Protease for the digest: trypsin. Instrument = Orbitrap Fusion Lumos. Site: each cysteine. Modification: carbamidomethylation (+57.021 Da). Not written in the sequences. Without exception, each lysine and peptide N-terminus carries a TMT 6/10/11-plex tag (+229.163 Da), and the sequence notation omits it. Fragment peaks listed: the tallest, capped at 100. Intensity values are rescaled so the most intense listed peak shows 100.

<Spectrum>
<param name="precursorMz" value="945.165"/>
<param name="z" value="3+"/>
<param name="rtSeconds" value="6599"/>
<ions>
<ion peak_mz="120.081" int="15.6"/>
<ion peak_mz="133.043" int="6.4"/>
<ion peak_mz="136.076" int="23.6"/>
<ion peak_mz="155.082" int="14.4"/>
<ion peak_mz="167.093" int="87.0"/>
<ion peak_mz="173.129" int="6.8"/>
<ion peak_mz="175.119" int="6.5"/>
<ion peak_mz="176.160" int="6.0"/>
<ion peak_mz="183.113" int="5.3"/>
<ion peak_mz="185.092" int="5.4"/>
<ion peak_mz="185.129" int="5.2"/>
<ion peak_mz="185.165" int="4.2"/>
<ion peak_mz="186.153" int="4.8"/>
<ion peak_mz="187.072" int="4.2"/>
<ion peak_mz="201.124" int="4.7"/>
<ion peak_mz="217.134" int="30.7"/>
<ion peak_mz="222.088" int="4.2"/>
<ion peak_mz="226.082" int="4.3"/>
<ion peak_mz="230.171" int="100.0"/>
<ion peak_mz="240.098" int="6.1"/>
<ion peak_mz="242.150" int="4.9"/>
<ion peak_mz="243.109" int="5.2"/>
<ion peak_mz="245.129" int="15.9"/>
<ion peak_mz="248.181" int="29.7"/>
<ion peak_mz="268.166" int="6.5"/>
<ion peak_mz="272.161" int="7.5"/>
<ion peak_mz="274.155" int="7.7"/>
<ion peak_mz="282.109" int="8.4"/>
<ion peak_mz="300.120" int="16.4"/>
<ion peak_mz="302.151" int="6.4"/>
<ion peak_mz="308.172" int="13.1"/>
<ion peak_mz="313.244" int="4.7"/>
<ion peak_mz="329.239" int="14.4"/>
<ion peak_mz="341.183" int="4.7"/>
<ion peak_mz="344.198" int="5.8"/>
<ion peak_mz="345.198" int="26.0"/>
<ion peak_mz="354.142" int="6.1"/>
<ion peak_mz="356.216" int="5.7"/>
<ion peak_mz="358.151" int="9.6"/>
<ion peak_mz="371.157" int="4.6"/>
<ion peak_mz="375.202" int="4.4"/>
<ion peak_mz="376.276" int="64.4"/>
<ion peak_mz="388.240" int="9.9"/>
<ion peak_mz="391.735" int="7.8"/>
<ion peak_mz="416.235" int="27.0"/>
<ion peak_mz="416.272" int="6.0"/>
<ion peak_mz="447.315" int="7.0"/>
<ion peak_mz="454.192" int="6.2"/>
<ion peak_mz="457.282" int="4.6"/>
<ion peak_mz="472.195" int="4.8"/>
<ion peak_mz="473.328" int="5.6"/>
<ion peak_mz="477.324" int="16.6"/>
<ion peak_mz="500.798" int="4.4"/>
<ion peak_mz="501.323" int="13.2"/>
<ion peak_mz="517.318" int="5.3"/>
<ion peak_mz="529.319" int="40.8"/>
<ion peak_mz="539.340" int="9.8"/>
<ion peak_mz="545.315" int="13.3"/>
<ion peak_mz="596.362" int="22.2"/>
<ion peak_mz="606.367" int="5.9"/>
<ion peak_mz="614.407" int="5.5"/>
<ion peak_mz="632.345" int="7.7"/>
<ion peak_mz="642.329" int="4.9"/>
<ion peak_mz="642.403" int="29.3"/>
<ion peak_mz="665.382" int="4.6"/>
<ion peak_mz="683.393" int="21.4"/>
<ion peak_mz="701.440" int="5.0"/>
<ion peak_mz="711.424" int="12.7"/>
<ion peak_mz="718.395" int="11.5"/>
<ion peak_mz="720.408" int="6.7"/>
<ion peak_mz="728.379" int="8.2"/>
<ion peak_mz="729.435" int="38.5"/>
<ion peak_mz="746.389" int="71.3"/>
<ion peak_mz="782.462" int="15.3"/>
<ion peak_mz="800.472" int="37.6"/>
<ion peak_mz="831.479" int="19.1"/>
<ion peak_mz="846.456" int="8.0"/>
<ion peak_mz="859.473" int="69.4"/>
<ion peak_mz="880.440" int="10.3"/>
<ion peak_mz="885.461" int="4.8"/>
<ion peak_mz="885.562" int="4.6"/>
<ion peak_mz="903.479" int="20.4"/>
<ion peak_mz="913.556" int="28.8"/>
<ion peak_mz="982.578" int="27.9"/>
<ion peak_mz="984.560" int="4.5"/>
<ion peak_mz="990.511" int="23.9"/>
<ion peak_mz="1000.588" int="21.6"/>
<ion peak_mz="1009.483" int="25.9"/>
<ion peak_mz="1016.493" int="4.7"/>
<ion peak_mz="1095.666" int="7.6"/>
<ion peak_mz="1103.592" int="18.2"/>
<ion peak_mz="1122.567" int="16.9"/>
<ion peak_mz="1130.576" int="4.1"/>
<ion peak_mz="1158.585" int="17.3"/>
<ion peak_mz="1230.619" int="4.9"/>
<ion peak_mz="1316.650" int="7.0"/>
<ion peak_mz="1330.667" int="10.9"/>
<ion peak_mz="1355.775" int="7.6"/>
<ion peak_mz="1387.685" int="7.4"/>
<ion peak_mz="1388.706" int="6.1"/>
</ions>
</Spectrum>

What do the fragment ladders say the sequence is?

The precursor is at m/z 945.165, its charge is 3+, and its neutral mass is 2832.473 Da.

y ladder (C-terminus first), start = water + proton (19.018):
y1 376.276: +357.258 = K(+229.16)
y2 539.340: +163.064 = Y
y3 596.362: +57.022 = G
y4 683.393: +87.031 = S
y5 846.456: +163.063 = Y
y6 903.479: +57.023 = G
y7 990.511: +87.032 = S
y8 1103.592: +113.081 = L/I
Step from the final y ion to the whole peptide (MH+): 1729.89 = a stretch of undetermined residues

b ladder, read from the N-terminal end, beginning with a proton (1.007):
b1 329.239: +328.232 = V with the terminal +229.16
b2 416.272: +87.033 = S
b3 545.315: +129.043 = E
b4 632.345: +87.030 = S
b5 746.389: +114.044 = N
b6 859.473: +113.084 = L/I
b ion 1158.585: +299.112 = a stretch of undetermined residues
b ion 1330.667: +172.082 = a gap that could be A + T
b ion 1387.685: +57.018 = G

Given the precursor mass, the b ion at 1387.685 and the y ion at 1103.592 break bonds that are 343.21 apart: a stretch of undetermined residues

What the steps support is VSESNL<gap 299.112><gap 172.082>G<gap 343.21>LSGYSGYK; they leave the rest open. L stands for leucine or isoleucine, which have the same mass.

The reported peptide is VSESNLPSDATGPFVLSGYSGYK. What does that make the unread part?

299.112 Da is PSD, whose residues add up to 299.112.
172.082 Da is AT, whose residues add up to 172.085.
343.21 Da is PFV, whose residues add up to 343.190.
Its calculated mass is 2832.459 Da, and the precursor gives 2832.473.

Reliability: confident
Interpreted peaks: 376.28 = y1, 539.34 = y2, 596.36 = y3, 683.39 = y4, 846.46 = y5, 903.48 = y6, 990.51 = y7, 1103.59 = y8, 329.24 = b1, 416.27 = b2, 545.32 = b3, 632.35 = b4, 746.39 = b5, 859.47 = b6, 1158.59 = b9, 1330.67 = b11, 1387.69 = b12, 665.38 = y4-H2O, 885.46 = y6-H2O, 728.38 = b5-H2O, 517.32 = a3, 718.40 = a5, 831.48 = a6, 282.11 = PSD-H2O internal, 300.12 = PSD internal, 302.15 = GPF internal, 344.20 = PFV internal, 371.16 = PSDA internal, 457.28 = PFVL internal, 120.08 = immonium F, 136.08 = immonium Y, 230.17 = whole tag